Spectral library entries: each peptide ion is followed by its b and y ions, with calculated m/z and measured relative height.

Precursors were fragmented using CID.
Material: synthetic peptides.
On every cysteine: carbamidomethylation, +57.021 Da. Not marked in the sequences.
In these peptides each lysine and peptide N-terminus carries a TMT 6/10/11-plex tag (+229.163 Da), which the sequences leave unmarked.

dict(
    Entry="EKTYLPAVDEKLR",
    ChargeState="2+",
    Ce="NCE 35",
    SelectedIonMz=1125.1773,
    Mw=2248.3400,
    mz=np.array([359.213,645.461,716.471,767.446,774.503,817.518,889.530,946.074,980.582,981.579,988.599,1038.121,1059.636,1093.666,1156.689,1190.719,1261.756,1269.773,1360.824,1432.836,1475.851,1533.884,1604.894,1891.142,1962.151]),
    intensity=np.array([2.0,13.0,15.0,1.0,100.0,17.0,10.0,58.0,36.0,27.0,6.0,27.0,5.0,65.0,67.0,2.0,7.0,18.0,10.0,17.0,70.0,11.0,9.0,3.0,2.0]),
    assignment=["b1","y3","b2","y11++","y4","b3","y5","y12++","b4","b11++","y6","b12++","y7","b5","y8","b6","b7","y9","b8","y10","b9","y11","b10","y12","b11"]
)

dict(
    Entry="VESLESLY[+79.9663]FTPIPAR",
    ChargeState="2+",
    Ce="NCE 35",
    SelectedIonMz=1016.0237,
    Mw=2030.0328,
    mz=np.array([329.239,343.209,401.235,456.293,458.281,522.749,545.313,553.346,579.291,622.807,654.393,658.397,687.329,743.871,787.440,801.462,851.908,874.472,987.556,1044.491,1157.575,1230.586,1244.608,1373.650,1377.654,1478.702,1486.734,1573.766,1575.755,1688.839,1702.809,1785.891,1856.928]),
    intensity=np.array([15.0,49.0,4.0,18.0,46.0,6.0,29.0,37.0,3.0,6.0,29.0,33.0,39.0,17.0,87.0,44.0,30.0,28.0,100.0,34.0,21.0,36.0,68.0,17.0,26.0,10.0,18.0,34.0,12.0,44.0,7.0,3.0,13.0]),
    assignment=["b1","y3","y7++","y4","b2","y8++","b3","y5","y9++","y10++","y6","b4","y11++","y12++","b5","y7","y14++","b6","b7","y8","y9","b8","y10","y11","b9","b10","y12","y13","b11","b12","y14","b13","b14"]
)

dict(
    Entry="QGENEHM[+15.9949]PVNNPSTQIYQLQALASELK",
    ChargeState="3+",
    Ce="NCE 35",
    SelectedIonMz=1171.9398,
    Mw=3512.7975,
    mz=np.array([358.229,376.276,415.250,462.722,489.360,536.240,544.293,601.371,618.402,634.301,658.336,691.322,705.434,746.932,748.344,776.472,787.378,796.870,803.474,840.386,867.504,889.556,890.910,924.437,954.939,960.593,961.543,1010.070,1011.481,1067.091,1071.473,1088.651,1093.013,1124.113,1157.042,1173.647,1201.735,1213.584,1222.173,1267.594,1277.613,1295.691,1313.132,1329.794,1364.220,1369.674,1381.637,1405.193,1428.742,1448.708,1485.763,1492.857,1495.680,1513.230,1569.772,1578.795,1592.732,1605.941,1679.765,1734.000,1835.048,1908.871,1922.080]),
    intensity=np.array([2.0,21.0,2.0,6.0,27.0,6.0,9.0,3.0,16.0,6.0,10.0,8.0,68.0,2.0,22.0,83.0,23.0,3.0,2.0,6.0,4.0,71.0,35.0,63.0,22.0,76.0,41.0,20.0,35.0,3.0,100.0,81.0,34.0,2.0,5.0,4.0,49.0,54.0,15.0,17.0,57.0,9.0,39.0,42.0,5.0,57.0,15.0,51.0,2.0,10.0,6.0,72.0,36.0,20.0,26.0,5.0,2.0,18.0,8.0,8.0,5.0,1.0,2.0]),
    assignment=["b1","y1","b2","b6++","y2","b7++","b3","y9++","y3","b9++","b4","b10++","y4","y11++","b11++","y5","b5","b12++","y12++","b13++","y13++","y6","b14++","b6","b15++","y7","y15++","y16++","b16++","y17++","b7","y8","b17++","y18++","b18++","y19++","y9","b19++","y20++","b9","b20++","y21++","b21++","y10","y22++","b22++","b10","b23++","y23++","b24++","y24++","y11","b11","b25++","b26++","y26++","b12","y12","b13","y13","y14","b15","y15"]
)

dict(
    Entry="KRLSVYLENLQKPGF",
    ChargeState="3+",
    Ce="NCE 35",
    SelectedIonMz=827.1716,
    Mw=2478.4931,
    mz=np.array([320.160,372.268,472.326,521.860,581.327,587.428,603.392,637.869,659.934,677.418,724.456,743.529,781.477,805.477,812.451,838.019,902.048,918.561,947.043,1032.604,1042.714,1080.677,1161.646,1205.777,1274.731,1437.794,1447.904]),
    intensity=np.array([5.3,2.6,2.6,5.3,5.3,13.2,18.4,2.6,21.1,29.0,63.2,10.5,73.7,26.3,18.4,23.7,68.4,10.5,2.6,23.7,2.6,47.4,100.0,2.6,2.6,2.6,5.3]),
    assignment=["y3","b2++","b4++","b5++","y8++","b1","b6++","y9++","b7++","y4","b8++","b2","b9++","y5","y12++","b10++","b11++","y6","y14++","y7","b5","b12++","y8","b6","y9","y10","b8"]
)

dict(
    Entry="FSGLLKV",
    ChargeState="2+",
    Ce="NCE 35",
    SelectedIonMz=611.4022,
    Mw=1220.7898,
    mz=np.array([377.239,464.271,475.344,521.292,552.863,588.428,634.376,701.512,747.460,758.534,845.566]),
    intensity=np.array([23.0,14.0,24.0,13.0,100.0,29.0,19.0,6.0,21.0,22.0,50.0]),
    assignment=["b1","b2","y2","b3","b6++","y3","b4","y4","b5","y5","y6"]
)

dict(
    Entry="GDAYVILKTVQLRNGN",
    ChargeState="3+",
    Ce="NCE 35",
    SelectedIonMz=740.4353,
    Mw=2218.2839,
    mz=np.array([230.617,287.192,304.125,400.722,402.219,460.226,473.256,573.310,629.875,636.319,659.910,686.417,701.369,710.434,759.968,792.493,800.437,823.998,848.472,874.025,880.540,901.485,909.544,958.590,961.556,967.057,1015.612,1044.123,1258.743,1371.827]),
    intensity=np.array([15.4,5.8,1.9,1.9,42.3,5.8,13.5,11.5,15.4,46.1,100.0,23.1,26.9,76.9,23.1,5.8,7.7,78.9,32.7,3.8,25.0,94.2,40.4,15.4,13.5,9.6,13.5,1.9,3.8,3.8]),
    assignment=["y4++","b1","y3","y7++","b2","y4","b3","y5","y9++","b4","b8++","y10++","y6","b9++","b10++","y12++","y7","b11++","b6","y13++","b12++","y8","y14++","b13++","b7","y15++","b14++","b15++","y9","y10"]
)

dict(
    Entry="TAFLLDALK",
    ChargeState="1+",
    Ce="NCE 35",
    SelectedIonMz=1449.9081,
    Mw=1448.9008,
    mz=np.array([489.360,549.323,560.397,662.407,675.424,775.492,788.508,890.518,901.592,961.556,1048.660,1074.640,1119.698]),
    intensity=np.array([5.0,16.0,47.0,20.0,11.0,18.0,10.0,100.0,9.0,59.0,11.0,47.0,13.0]),
    assignment=["y2","b3","y3","b4","y4","b5","y5","b6","y6","b7","y7","b8","y8"]
)

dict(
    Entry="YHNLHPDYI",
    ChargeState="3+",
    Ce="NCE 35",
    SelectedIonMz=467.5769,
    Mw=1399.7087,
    mz=np.array([265.650,295.165,322.656,379.213,436.219,447.743,507.245,530.292,553.783,635.314,644.304,757.388,894.478]),
    intensity=np.array([2.0,7.0,2.0,1.0,3.0,15.0,7.0,2.0,27.0,100.0,4.0,3.0,2.0]),
    assignment=["b2++","y2","y5++","b4++","y7++","b5++","y4","b2","b7++","b8++","y5","y6","b5"]
)

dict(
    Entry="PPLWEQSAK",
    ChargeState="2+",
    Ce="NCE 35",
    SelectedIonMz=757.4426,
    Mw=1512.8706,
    mz=np.array([327.223,376.276,396.227,424.276,447.313,489.266,534.345,537.360,545.808,594.335,662.403,723.439,791.446,852.482,977.525,980.540,1067.572,1090.609,1138.609,1187.662]),
    intensity=np.array([3.0,59.0,3.0,3.0,31.0,5.0,49.0,48.0,1.0,5.0,64.0,55.0,72.0,74.0,71.0,27.0,24.0,17.0,43.0,100.0]),
    assignment=["b1","y1","y5++","b2","y2","y6++","y3","b3","y7++","y8++","y4","b4","y5","b5","y6","b6","b7","y7","b8","y8"]
)

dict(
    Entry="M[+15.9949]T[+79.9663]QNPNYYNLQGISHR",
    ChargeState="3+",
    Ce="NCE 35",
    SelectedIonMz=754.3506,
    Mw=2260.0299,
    mz=np.array([312.178,349.191,377.206,399.210,405.733,462.754,512.294,544.286,558.220,569.315,625.817,682.839,686.278,697.374,731.365,788.387,800.321,810.458,852.416,897.374,924.501,942.923,1011.417,1043.966,1087.564,1174.480,1250.628,1337.543,1364.671,1451.586,1461.723,1564.670,1949.867]),
    intensity=np.array([10.0,4.0,8.0,47.0,2.0,10.0,16.0,28.0,22.0,65.0,17.0,20.0,25.0,77.0,100.0,14.0,91.0,29.0,39.0,2.0,42.0,7.0,20.0,12.0,35.0,24.0,14.0,9.0,3.0,3.0,2.0,3.0,1.0]),
    assignment=["y2","y6++","b1","y3","y7++","y8++","y4","y9++","b2","y5","y10++","y11++","b3","y6","y12++","y13++","b4","y7","y14++","b5","y8","y15++","b6","b15++","y9","b7","y10","b8","y11","b9","y12","b10","b14"]
)